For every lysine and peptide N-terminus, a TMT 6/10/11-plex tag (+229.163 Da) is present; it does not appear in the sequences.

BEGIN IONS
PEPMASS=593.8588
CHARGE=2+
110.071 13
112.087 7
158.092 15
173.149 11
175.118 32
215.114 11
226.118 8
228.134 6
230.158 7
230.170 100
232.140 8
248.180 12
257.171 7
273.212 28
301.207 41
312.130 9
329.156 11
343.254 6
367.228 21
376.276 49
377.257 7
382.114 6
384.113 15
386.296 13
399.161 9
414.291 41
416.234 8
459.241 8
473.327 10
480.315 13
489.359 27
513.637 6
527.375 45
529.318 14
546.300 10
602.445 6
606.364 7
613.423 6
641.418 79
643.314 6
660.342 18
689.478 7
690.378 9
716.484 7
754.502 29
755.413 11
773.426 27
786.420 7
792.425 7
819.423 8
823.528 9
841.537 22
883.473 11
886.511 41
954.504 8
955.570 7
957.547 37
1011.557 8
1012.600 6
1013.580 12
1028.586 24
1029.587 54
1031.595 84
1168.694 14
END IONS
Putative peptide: ALLNLSNGR
Match confidence: 99%
PTMs: only the fixed ones | Monoisotopic mass: 1185.7033 Da | Mass error: -0.2 ppm | Explained intensity: 52% | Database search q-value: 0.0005 | Neutral mass: 1185.703 Da
Identified fragments: 175.118 = y1 | 232.140 = y2 | 546.300 = y5 | 660.342 = y6 | 773.426 = y7 | 886.511 = y8 | 301.207 = b1 | 414.291 = b2 | 527.375 = b3 | 641.418 = b4 | 754.502 = b5 | 841.537 = b6 | 955.570 = b7 | 1012.600 = b8 | 158.092 = y1-NH3 | 215.114 = y2-NH3 | 329.156 = y3-NH3 | 643.314 = y6-NH3 | 755.413 = y7-H2O | 823.528 = b6-H2O | 273.212 = a1 | 386.296 = a2 | 613.423 = a4 | 228.134 = LN internal | 112.087 = imm(R-NH3) | 230.170 = cleaved tag

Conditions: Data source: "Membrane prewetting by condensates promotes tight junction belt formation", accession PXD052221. Organism of origin: Canis lupus familiaris. Sample conditions: strain: MDCK-II. Proteins were proteolysed with trypsin. The spectra were recorded on Orbitrap Fusion Lumos.